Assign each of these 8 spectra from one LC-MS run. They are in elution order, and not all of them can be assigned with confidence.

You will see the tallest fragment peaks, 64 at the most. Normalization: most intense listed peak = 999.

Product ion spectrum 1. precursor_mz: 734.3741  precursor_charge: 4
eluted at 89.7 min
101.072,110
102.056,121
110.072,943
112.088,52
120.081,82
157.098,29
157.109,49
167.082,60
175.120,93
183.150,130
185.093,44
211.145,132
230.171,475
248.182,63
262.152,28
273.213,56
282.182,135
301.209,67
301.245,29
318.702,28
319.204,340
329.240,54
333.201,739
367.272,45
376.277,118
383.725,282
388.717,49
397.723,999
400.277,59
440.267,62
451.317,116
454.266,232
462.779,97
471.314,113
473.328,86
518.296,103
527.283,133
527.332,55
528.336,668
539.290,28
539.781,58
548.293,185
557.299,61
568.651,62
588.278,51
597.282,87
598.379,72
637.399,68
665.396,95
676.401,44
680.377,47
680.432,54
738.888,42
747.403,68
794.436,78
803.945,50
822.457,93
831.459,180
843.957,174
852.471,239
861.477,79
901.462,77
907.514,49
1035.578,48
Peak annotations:
b6²⁺ 397.723
H immonium 110.072
b5²⁺ 333.201
b4 528.336
intact tag 230.171
b7²⁺ 454.266
internal PLA 282.182
internal PL 211.145
internal PL-CO 183.150
E immonium 102.056
b3 471.314
Q immonium 101.072
b8²⁺ 518.296
b5 665.396
y1 175.120
y10-H3PO4²⁺ 597.282
b6 794.436
y16-H3PO4²⁺ 901.462
a5 637.399
internal PS-H2O 167.082
b2 400.277
b1 329.240
R-NH3 immonium 112.088
y1-H2O 157.109
b6-H2O²⁺ 388.717
b7 907.514
b8 1035.578
internal PS 185.093
internal PS-CO 157.098
a1 301.245
y2 262.152
Candidate: [TMT6plex]-VAAGHELQPLAIVDQRPSS[Phospho]RAS[Phospho]SR
Estimated confidence: speculative, 25%
Also possible: [TMT6plex]-VAAGHELQPLAIVDQRPS[Phospho]S[Phospho]RASSR - speculative, 25%; [TMT6plex]-VAAGHELQPLAIVDQRPS[Phospho]SRAS[Phospho]SR - speculative, 20%; [TMT6plex]-VAAGHELQPLAIVDQRPSS[Phospho]RASS[Phospho]R - speculative, 5%
Positional isomers that this scan does not fully resolve.

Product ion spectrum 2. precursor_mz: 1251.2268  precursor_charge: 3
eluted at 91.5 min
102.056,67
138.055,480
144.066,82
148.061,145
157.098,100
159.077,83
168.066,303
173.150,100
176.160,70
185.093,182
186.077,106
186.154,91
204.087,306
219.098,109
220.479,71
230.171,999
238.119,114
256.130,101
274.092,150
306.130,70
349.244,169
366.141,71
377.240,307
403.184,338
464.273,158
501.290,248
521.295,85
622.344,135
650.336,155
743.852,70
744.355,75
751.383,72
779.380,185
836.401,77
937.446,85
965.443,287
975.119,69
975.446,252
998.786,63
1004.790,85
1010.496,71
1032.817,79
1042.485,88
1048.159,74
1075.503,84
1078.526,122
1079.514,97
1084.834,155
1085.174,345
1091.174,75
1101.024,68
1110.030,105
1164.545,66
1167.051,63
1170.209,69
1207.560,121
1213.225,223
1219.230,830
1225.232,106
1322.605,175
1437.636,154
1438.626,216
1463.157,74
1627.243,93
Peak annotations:
intact tag 230.171
y4 403.184
b1 377.240
b7 965.443
b5 779.380
b10 1322.605
a1 349.244
b2 464.273
b4 650.336
b11 1437.636
y1 148.061
a4 622.344
b8 1078.526
internal PSA-H2O 238.119
y2 219.098
internal PSA 256.130
b3 521.295
a7 937.446
b6 836.401
a5 751.383
y3 306.130
E immonium 102.056
Candidate: [TMT6plex]-FSGEEGEIEDDESGTENREEK[TMT6plex]DS[Phospho]LQPSAE
Estimated confidence: tentative, 55%
Also possible: [TMT6plex]-FSGEEGEIEDDES[Phospho]GTENREEK[TMT6plex]DSLQPSAE - speculative, 25%; [TMT6plex]-FSGEEGEIEDDESGT[Phospho]ENREEK[TMT6plex]DSLQPSAE - speculative, 20%
Positional isomers that this scan does not fully resolve.

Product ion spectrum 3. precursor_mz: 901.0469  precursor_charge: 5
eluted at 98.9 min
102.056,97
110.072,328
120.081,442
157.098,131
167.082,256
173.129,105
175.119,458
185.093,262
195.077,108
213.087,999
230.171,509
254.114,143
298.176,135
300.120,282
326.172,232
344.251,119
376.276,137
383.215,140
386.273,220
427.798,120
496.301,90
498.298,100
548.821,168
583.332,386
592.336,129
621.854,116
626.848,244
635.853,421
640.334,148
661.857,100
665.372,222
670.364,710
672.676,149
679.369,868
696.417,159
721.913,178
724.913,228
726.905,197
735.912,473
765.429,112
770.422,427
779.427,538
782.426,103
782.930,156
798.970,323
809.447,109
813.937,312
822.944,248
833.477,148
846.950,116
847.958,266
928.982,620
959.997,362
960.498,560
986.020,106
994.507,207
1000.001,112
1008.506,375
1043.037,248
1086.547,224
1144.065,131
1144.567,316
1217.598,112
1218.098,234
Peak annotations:
internal PD 213.087
b11²⁺ 679.369
b11-H2O²⁺ 670.364
b16²⁺ 928.982
y14²⁺ 13C 960.498
b13²⁺ 779.427
intact tag 230.171
b12²⁺ 735.912
y1 175.119
F immonium 120.081
b13-H2O²⁺ 770.422
b10²⁺ 635.853
y5 583.332
y14²⁺ 959.997
H immonium 110.072
y18-H3PO4²⁺ 13C 1144.567
b14-H2O²⁺ 813.937
internal SPD 300.120
internal PS 185.093
internal PS-H2O 167.082
b14²⁺ 822.944
y16-H3PO4²⁺ 1043.037
b10-H2O²⁺ 626.848
y19-H3PO4²⁺ 13C 1218.098
internal PDI 326.172
y10²⁺ 724.913
y17-H3PO4²⁺ 1086.547
b1 386.273
y15-H3PO4²⁺ 994.507
b12-H2O²⁺ 726.905
b8²⁺ 548.821
y6 696.417
y11²⁺ 13C 782.930
y14³⁺ 640.334
y7 833.477
y3 383.215
y18-H3PO4²⁺ 1144.065
internal PS-CO 157.098
b9²⁺ 592.336
y12²⁺ 846.950
y19-H3PO4²⁺ 1217.598
y11²⁺ 782.426
b7²⁺ 498.298
E immonium 102.056
y4 496.301
Candidate: [TMT6plex]-RPPSQSLTSSSLSSPDIFDSPS[Phospho]PEEDK[TMT6plex]EEHISLAHR
Estimated confidence: good, 95%
Also possible: [TMT6plex]-RPPSQSLTSSSLSSPDIFDS[Phospho]PSPEEDK[TMT6plex]EEHISLAHR - speculative, 5%
Positional isomers that this scan does not fully resolve.

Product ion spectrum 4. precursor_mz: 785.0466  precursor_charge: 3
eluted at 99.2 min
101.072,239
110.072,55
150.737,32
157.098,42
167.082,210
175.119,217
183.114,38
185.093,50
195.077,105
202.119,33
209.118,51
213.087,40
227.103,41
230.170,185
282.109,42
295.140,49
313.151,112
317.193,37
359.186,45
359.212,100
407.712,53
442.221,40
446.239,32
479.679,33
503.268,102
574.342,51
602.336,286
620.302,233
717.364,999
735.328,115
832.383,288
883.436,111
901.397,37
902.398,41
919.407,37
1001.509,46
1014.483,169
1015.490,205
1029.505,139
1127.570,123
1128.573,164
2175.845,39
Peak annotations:
b5 717.364
y8 832.383
b4 602.336
Q immonium 101.072
y6 620.302
y1 175.119
internal PS-H2O 167.082
y10-H3PO4 13C 1015.490
intact tag 230.170
y10-H3PO4 1014.483
b9 1128.573
b8 1029.505
y11-H3PO4 1127.570
y7 735.328
internal PSQ 313.151
b7-H2O 883.436
b3 503.268
b1 359.212
a4 574.342
internal PS 185.093
internal PSQ-H2O 295.140
a8 1001.509
internal GV 157.098
y9-H3PO4 13C 902.398
internal DP 213.087
y3 317.193
y9-H3PO4 901.397
Candidate: [TMT6plex]-ESGVDPSQVLLS[Phospho]PDSSEAAR
Estimated confidence: firm, 99%
Also possible: none

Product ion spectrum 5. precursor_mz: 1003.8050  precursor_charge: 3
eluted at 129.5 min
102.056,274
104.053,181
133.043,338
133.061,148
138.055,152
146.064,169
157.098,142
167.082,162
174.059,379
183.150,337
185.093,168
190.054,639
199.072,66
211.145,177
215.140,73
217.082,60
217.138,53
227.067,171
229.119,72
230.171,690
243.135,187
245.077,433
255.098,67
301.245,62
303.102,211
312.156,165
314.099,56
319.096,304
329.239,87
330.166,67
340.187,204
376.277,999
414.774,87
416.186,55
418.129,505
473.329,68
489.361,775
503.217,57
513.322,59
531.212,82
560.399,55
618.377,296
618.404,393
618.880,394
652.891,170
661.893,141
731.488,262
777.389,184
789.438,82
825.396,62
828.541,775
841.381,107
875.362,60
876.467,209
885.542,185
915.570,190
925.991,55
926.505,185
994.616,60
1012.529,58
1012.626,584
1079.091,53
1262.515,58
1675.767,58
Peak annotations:
y1 376.277
y5 828.541
y2 489.361
intact tag 230.171
y7 1012.626
y3 618.404
b1 174.059
C(cam) immonium 133.043
E immonium 102.056
y4 731.488
b2 303.102
internal PLE 340.187
y6 915.570
M immonium 104.053
a1 146.064
internal LES-H2O 312.156
y5²⁺ 414.774
internal LES 330.166
b7-H3PO4 825.396
y7-H2O 994.616
b3 416.186
Candidate: [Acetyl]-MELS[Phospho]PRSPPEM[Oxidation]LESDC[Carbamidomethyl]PSPLELK[TMT6plex]
Estimated confidence: good, 85%
Also possible: [Acetyl]-M[Oxidation]ELS[Phospho]PRSPPEMLESDC[Carbamidomethyl]PSPLELK[TMT6plex] - speculative, 10%; [Acetyl]-M[Oxidation]ELSPRS[Phospho]PPEMLESDC[Carbamidomethyl]PSPLELK[TMT6plex] - speculative, 5%
Positional isomers that this scan does not fully resolve.

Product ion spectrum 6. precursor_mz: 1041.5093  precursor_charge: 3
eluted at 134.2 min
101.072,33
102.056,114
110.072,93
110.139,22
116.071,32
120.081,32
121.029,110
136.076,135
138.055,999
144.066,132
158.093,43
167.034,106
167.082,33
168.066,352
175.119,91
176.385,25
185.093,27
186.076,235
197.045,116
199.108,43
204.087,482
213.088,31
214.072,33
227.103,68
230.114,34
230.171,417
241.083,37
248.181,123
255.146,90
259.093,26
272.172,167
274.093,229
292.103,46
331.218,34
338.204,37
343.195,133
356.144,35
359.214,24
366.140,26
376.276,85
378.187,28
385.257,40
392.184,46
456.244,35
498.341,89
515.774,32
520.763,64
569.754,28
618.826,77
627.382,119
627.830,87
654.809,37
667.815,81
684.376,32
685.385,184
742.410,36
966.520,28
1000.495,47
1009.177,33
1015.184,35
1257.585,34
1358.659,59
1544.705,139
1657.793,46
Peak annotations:
intact tag 230.171
b4-H3PO4 685.385
y2 272.172
y13 1544.705
b4-H3PO4²⁺ 343.195
y5 627.382
E immonium 102.056
y1 175.119
y2-NH3 255.146
y4 498.341
b9-H3PO4²⁺ 627.830
b9-H2O²⁺ 667.815
b7-H3PO4²⁺ 520.763
y8 1000.495
b4²⁺ 392.184
y14 1657.793
y1-NH3 158.093
y3 385.257
y6 742.410
internal PEE 356.144
b6-H3PO4²⁺ 456.244
a1 331.218
Q immonium 101.072
b10-H3PO4²⁺ 684.376
b7²⁺ 569.754
b1 359.214
Candidate: [TMT6plex]-ESRT[Phospho]PEELTILGETQEEEDEILPR
Estimated confidence: fair, 80%
Also possible: [TMT6plex]-ES[Phospho]RTPEELTILGETQEEEDEILPR - speculative, 20%
Positional isomers that this scan does not fully resolve.

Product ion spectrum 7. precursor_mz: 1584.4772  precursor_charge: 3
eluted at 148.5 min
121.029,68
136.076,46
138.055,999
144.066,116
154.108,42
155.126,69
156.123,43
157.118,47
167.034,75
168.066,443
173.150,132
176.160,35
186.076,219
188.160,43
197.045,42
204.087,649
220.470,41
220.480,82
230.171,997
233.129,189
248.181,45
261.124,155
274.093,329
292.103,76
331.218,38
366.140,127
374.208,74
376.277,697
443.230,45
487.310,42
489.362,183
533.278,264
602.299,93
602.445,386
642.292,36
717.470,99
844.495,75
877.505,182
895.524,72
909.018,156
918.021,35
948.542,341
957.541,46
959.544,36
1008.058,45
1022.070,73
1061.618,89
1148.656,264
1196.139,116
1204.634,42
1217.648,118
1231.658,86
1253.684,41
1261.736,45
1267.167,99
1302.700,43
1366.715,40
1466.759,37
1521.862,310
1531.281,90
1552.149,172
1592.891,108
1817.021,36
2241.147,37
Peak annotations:
intact tag 230.171
y1 376.277
y3 602.445
y6 948.542
y11 1521.862
b3 533.278
y8 1148.656
internal PY-CO 233.129
y2 489.362
y5 877.505
b10-H3PO4²⁺ 909.018
internal PY 261.124
b7-H3PO4 1217.648
b15-H3PO4²⁺ 1196.139
y12 1592.891
y4 717.470
b17-H3PO4²⁺ 1267.167
b4-H3PO4 602.299
b22-H3PO4²⁺ 1531.281
y7 1061.618
b16-H3PO4²⁺ 1231.658
b9-H3PO4²⁺ 844.495
internal PYI 374.208
b12-H3PO4²⁺ 1022.070
b11-H3PO4²⁺ 957.541
Y immonium 136.076
y9 1261.736
b18-H3PO4²⁺ 1302.700
internal K[TMT6plex]E 487.310
b19-H3PO4²⁺ 1366.715
b1 331.218
b21-H3PO4²⁺ 1466.759
b5-H3PO4 959.544
b10-H3PO4 1817.021
Candidate: [TMT6plex]-TSDS[Phospho]K[TMT6plex]EEIK[TMT6plex]EPESFNAAAQEAEAPYISIAC[Carbamidomethyl]DLIK[TMT6plex]
Estimated confidence: firm, 98%
Also possible: none

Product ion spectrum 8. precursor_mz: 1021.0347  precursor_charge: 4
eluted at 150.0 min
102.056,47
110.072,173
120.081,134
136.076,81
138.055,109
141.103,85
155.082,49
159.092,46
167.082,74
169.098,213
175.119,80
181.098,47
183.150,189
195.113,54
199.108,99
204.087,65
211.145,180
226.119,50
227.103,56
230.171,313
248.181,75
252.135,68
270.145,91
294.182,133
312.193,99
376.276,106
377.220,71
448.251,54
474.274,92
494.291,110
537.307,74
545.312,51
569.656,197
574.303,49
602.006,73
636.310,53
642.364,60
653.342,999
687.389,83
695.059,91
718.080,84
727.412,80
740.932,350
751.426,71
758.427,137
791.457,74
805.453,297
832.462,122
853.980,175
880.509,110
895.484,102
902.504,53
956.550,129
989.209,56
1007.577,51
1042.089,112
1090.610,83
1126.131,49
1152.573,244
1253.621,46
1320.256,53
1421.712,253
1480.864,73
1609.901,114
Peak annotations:
y5 653.342
b9²⁺ 740.932
intact tag 230.171
b10²⁺ 805.453
y13 1421.712
y10 1152.573
internal PA 169.098
b11³⁺ 569.656
internal PL-CO 183.150
internal PL 211.145
b11²⁺ 853.980
H immonium 110.072
b5 758.427
F immonium 120.081
internal PLT-H2O 294.182
b10 1609.901
b15-H3PO4²⁺ 1042.089
b9³⁺ 494.291
b6 895.484
internal PLT 312.193
internal TP 199.108
internal TPA 270.145
internal PA-CO 141.103
b4 687.389
b16-H3PO4²⁺ 1090.610
y1 175.119
b10³⁺ 537.307
b12³⁺ 602.006
b9 1480.864
internal TPA-H2O 252.135
internal EP 227.103
b6²⁺ 448.251
internal PP 195.113
b12²⁺ 902.504
y5-NH3 636.310
b14²⁺ 1007.577
b17-H3PO4²⁺ 1126.131
b3 574.303
E immonium 102.056
internal TP-H2O 181.098
y11 1253.621
Candidate: [TMT6plex]-ESQLAHIK[TMT6plex]DEPPPLS[Phospho]PAPLTPATPSSLDPFFSR
Estimated confidence: good, 95%
Also possible: none

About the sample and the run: Derived from Mus musculus. Sample conditions: method: TMT labelled, phosphopeptide enrichment, LC-MS/MS. Digested with trypsin. The method of fragmentation was HCD.